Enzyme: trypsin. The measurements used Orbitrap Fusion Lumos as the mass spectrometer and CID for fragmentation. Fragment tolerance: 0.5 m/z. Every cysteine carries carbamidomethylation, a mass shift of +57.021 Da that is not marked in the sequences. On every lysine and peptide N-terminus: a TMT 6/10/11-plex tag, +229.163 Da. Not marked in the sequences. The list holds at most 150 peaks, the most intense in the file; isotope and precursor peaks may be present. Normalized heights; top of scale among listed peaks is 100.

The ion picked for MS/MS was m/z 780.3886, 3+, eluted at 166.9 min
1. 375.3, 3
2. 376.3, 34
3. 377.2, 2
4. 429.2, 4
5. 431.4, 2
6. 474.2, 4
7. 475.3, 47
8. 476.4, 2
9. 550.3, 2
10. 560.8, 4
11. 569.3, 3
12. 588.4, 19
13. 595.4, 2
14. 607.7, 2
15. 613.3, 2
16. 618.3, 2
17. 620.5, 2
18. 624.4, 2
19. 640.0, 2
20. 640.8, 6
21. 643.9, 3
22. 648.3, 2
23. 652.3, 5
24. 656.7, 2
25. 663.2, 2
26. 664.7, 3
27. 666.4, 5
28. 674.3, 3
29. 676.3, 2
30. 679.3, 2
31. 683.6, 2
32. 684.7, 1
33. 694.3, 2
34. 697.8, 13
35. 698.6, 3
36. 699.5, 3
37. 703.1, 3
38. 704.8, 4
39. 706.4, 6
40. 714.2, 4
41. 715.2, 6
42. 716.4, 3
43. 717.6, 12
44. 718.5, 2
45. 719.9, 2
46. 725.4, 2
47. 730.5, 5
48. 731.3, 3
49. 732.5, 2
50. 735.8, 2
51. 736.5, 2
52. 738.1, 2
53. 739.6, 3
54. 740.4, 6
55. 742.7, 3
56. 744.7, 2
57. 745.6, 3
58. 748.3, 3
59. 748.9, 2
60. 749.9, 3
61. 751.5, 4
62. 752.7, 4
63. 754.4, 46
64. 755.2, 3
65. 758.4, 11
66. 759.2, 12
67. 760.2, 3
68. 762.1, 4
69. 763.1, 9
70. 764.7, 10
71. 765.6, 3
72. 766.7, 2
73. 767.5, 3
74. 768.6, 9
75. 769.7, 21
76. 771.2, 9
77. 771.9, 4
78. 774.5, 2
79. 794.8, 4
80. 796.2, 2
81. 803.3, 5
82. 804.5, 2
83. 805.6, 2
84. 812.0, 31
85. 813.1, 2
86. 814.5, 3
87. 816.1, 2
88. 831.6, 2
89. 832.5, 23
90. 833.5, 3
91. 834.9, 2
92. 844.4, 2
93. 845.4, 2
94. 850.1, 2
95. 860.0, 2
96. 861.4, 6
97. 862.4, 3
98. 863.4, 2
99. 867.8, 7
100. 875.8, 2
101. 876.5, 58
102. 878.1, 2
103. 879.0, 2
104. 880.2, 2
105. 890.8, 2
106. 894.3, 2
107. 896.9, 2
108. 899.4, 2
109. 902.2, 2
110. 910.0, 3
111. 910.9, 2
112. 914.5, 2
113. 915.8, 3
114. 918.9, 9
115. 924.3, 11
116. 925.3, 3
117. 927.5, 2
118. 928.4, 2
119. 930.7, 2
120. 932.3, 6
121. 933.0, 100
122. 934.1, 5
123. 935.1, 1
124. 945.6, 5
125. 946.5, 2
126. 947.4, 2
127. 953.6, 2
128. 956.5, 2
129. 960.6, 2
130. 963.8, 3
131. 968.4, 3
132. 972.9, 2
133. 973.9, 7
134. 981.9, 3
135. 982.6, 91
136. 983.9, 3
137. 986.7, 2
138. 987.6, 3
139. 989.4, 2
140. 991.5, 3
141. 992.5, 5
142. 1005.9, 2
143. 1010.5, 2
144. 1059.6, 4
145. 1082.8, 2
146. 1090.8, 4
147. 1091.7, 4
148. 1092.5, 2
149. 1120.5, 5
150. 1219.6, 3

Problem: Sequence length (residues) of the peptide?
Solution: Number of residues: 15.

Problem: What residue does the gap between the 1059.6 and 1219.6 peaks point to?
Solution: Delta = 160.0; match: cysteine (C) with carbamidomethylation (residue mass 160.0).

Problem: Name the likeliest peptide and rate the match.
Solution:
  HMSEFMQCNLDELVK (99%)

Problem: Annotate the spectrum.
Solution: y1+ = 376.3, y2+ = 475.3, y3+ = 588.4, y4+ = 717.6, y5+ = 832.5, y6+ = 945.6, y7+ = 1059.6, y8+ = 1219.6, y9++ = 674.3, b4+ = 714.2, b5+ = 861.4, b6+ = 992.5, b7+ = 1120.5, b9++ = 697.8, b10++ = 754.4, b11++ = 812.0, b12++ = 876.5, b13++ = 933.0, b14++ = 982.6, y5-H2O+ = 814.5, b13-H2O++ or b13-NH3++ = 924.3, y1+ 13C = 377.2, y2+ 13C = 476.4, y4+ 13C = 718.5, y5+ 13C = 833.5, b5+ 13C = 862.4, y6+ 13C = 946.5

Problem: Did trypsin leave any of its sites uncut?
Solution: No site was missed.

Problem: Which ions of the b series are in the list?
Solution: b4, b5, b6, b7, b9, b10, b11, b12, b13 and b14.